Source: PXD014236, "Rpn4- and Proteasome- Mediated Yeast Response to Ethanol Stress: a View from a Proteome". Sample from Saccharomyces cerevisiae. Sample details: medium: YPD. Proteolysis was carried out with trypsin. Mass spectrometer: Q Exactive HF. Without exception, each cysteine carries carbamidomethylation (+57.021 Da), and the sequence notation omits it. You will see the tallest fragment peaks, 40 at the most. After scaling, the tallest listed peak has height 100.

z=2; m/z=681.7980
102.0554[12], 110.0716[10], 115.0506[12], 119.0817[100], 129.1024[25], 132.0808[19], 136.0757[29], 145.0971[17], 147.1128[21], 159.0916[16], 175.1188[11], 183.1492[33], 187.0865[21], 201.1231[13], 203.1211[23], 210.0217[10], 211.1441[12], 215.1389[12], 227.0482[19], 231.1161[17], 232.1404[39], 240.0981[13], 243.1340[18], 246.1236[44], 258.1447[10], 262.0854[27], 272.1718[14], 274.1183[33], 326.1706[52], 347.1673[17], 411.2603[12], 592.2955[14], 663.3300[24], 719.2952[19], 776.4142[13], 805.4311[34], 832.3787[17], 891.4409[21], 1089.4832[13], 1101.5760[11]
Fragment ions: y(1) +R at 175.1188 | y(2) +G at 232.1404 | y(3) +D at 347.1673 | y(6) +EQD at 719.2952 | y(7) +L at 832.3787 | y(9) +EQ at 1089.4832 | b(2) +SW at 274.1183 | a(2) at 246.1236 | imm(E) at 102.0554 | imm(W) at 159.0916
First choice: SWEQLEQDDGR
Posterior probability: 99%
Mods: none
Calculated mass: 1361.5848 Da
Bonds covered: 6 of 10
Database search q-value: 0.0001
Organism: Saccharomyces cerevisiae
Residues the ladder does not order: S1-W2, E3-Q4, E6-D8